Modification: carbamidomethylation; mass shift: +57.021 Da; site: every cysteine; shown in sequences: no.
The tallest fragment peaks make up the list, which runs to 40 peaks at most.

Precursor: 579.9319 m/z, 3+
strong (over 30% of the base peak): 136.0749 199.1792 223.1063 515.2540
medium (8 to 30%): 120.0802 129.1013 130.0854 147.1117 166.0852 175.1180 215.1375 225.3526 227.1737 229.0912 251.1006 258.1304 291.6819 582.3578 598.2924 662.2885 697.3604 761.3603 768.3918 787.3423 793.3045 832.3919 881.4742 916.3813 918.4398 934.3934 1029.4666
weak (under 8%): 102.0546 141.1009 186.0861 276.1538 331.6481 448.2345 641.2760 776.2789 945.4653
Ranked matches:
1) SYANNNELAVM[+15.9949]PQDR (high, 99%)
Mods: oxidation on M11; Mass error: -2.8 ppm; Bond coverage: 7 of 14; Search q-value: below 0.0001; Precursor neutral mass: 1736.774 Da; Order taken from the database: S1-Y2, A3-E7, P12-D14
Peak annotations: 102.0546 Imm-E | 136.0749 Imm-Y | 175.1180 y1 | 186.0861 int. AN | 223.1063 a2 | 229.0912 int. NN | 251.1006 b2 | 258.1304 y4 2+ | 331.6481 y5 2+ | 515.2540 y4 | 598.2924 y5-CH4SO | 662.2885 y5 | 697.3604 y6-CH4SO | 761.3603 y6 | 768.3918 y7-CH4SO | 776.2789 b7-NH3 | 793.3045 b7 | 832.3919 y7 | 881.4742 y8-CH4SO

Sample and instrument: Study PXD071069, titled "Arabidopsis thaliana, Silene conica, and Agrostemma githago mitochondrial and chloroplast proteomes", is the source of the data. Sample details: organism: Arabidopsis thaliana; strain: Col-0; material: purified chloroplasts from rosette leaves; time: about 9 weeks after sowing; medium: potting mix, short day (10 h light); extract: PreOmics iST lysis, S-trap tryptic digest. The protease used was trypsin. The peptide ions were fragmented by HCD; the mass spectrometer was Q Exactive HF.